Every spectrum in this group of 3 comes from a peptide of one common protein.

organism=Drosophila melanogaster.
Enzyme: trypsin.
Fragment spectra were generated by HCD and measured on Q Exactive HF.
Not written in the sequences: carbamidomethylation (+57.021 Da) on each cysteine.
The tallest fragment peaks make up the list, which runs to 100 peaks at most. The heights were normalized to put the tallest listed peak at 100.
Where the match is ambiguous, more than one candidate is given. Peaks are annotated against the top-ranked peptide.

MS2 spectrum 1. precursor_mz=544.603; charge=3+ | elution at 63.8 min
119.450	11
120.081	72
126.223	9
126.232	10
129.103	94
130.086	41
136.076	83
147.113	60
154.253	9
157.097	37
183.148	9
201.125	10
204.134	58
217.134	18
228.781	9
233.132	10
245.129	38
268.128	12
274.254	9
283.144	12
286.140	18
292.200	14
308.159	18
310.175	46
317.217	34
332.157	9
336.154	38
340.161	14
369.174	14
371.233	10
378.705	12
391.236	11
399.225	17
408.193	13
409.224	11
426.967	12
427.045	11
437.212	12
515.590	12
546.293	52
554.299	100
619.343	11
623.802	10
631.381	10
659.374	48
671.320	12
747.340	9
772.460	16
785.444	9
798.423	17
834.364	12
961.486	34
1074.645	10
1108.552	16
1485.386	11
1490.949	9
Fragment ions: 147.11 (y1); 310.18 (y2); 554.30 (y4); 798.42 (y6); 961.49 (y7); 1108.55 (y8); 515.59 (y12+++); 286.14 (b3); 671.32 (b6); 129.10 (y1-H2O); 130.09 (y1-NH3); 268.13 (b3-H2O); 369.17 (b4-H2O); 157.10 (a2); 217.13 (internal PF-CO); 245.13 (internal PF); 340.16 (internal TTH); 408.19 (internal YML); 437.21 (internal PTTH); 120.08 (imm F); 136.08 (imm Y)
Candidate: SPTTHFYMLPFYK 0.99

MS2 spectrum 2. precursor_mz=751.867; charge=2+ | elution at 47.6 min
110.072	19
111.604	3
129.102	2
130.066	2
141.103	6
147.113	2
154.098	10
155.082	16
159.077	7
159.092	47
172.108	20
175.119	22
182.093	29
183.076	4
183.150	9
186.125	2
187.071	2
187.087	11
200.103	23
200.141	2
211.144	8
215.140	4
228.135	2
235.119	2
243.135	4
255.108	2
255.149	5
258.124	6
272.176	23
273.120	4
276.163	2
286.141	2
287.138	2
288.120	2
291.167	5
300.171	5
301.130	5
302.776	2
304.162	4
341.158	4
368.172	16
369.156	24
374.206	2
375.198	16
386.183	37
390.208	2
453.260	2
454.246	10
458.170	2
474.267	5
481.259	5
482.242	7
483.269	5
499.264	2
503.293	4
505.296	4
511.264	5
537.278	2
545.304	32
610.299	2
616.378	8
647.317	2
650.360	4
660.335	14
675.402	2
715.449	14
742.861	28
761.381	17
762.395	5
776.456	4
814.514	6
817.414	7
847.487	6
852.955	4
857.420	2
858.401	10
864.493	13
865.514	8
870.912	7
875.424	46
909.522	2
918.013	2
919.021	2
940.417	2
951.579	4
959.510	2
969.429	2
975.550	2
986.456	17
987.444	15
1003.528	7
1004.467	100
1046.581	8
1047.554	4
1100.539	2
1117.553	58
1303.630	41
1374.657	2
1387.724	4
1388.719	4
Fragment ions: 175.12 (y1); 304.16 (y2); 375.20 (y3); 474.27 (y4); 545.30 (y5); 660.34 (y6); 761.38 (y7); 875.42 (y8); 1004.47 (y9); 1117.55 (y10); 1303.63 (y11); 1374.66 (y12); 200.10 (b2); 386.18 (b3); 499.26 (b4); 287.14 (y2-NH3); 857.42 (y8-H2O); 858.40 (y8-NH3); 986.46 (y9-H2O); 987.44 (y9-NH3); 182.09 (b2-H2O); 183.08 (b2-NH3); 368.17 (b3-H2O); 369.16 (b3-NH3); 481.26 (b4-H2O); 482.24 (b4-NH3); 610.30 (b5-H2O); 940.42 (b8-H2O); 172.11 (a2); 742.86 (p-H2O++); 159.08 (internal DA-CO); 187.07 (internal DA); 215.14 (internal IE-CO); 243.14 (internal IE); 258.12 (internal AW); 272.18 (internal WI-CO); 286.14 (internal DAV); 288.12 (internal TDA); 300.17 (internal WI); 159.09 (imm W)
Candidate: QAWIENTDAVAER 0.99

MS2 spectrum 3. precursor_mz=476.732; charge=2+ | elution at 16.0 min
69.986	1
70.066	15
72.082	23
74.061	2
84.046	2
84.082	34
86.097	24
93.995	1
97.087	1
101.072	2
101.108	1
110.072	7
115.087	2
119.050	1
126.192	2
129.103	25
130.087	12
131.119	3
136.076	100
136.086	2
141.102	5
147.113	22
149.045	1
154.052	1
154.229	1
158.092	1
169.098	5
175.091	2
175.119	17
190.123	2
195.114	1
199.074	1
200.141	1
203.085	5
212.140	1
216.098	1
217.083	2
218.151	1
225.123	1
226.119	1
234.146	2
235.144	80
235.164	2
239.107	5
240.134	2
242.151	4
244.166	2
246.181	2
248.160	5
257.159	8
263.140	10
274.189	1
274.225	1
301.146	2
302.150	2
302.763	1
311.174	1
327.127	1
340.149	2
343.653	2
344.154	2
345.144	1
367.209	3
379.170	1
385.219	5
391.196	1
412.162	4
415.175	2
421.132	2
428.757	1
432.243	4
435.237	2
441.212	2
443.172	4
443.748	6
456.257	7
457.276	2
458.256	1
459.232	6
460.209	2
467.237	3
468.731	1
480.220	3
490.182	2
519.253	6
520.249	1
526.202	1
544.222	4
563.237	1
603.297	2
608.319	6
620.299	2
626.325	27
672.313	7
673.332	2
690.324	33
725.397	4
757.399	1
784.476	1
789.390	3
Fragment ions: 147.11 (y1); 248.16 (y2); 385.22 (y3); 456.26 (y4); 603.30 (y5); 302.15 (y5++); 690.32 (y6); 789.39 (y7); 263.14 (b2); 129.10 (y1-H2O); 130.09 (y1-NH3); 367.21 (y3-H2O); 626.33 (y6-CH4SO); 672.31 (y6-H2O); 725.40 (y7-CH4SO); 344.15 (b6-H2O++); 235.14 (a2); 443.17 (internal SM[+15.9949]AH); 72.08 (imm V); 74.06 (imm T); 84.08 (imm K-NH3); 101.11 (imm K); 110.07 (imm H); 136.08 (imm Y)
Candidate: YVSM[+15.9949]AHTK 0.99

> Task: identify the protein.
Large ribosomal subunit protein uL4m (mRpL4, Q9V3D0).

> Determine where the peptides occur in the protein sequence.
QAWIENTDAVAER (66-78), YVSMAHTK (111-118), SPTTHFYMLPFYK (160-172).

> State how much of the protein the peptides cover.
Covered: 34 of 296 residues = 11%.